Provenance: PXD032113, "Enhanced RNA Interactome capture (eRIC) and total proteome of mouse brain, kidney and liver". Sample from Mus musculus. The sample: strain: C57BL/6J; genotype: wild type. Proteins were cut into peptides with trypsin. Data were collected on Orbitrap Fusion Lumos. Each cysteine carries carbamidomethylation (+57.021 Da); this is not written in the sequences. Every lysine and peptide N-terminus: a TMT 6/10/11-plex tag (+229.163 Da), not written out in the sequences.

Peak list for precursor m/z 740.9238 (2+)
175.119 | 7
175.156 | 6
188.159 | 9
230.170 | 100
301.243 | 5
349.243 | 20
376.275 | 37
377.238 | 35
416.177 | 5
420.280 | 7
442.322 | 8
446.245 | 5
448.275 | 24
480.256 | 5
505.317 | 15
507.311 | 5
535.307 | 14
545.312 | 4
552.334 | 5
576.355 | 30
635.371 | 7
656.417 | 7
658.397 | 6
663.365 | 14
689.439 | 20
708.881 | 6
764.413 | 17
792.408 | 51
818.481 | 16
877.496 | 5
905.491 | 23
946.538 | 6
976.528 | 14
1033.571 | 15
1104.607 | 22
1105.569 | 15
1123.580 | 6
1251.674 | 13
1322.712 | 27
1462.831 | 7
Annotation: 376.275 is y1, 505.317 is y2, 576.355 is y3, 689.439 is y4, 818.481 is y5, 946.538 is y6, 1033.571 is y7, 1104.607 is y8, 377.238 is b1, 448.275 is b2, 535.307 is b3, 663.365 is b4, 792.408 is b5, 905.491 is b6, 976.528 is b7, 1105.569 is b8, 349.243 is a1, 420.280 is a2, 507.311 is a3, 635.371 is a4, 764.413 is a5, 877.496 is a6, 416.177 is internal ASQE, 230.170 is tag ion
Candidates, best first:
1. FASQEIAEK (confidence 50%)
2. FASQELAEK (confidence 50%)
I/L variants: identical fragment masses.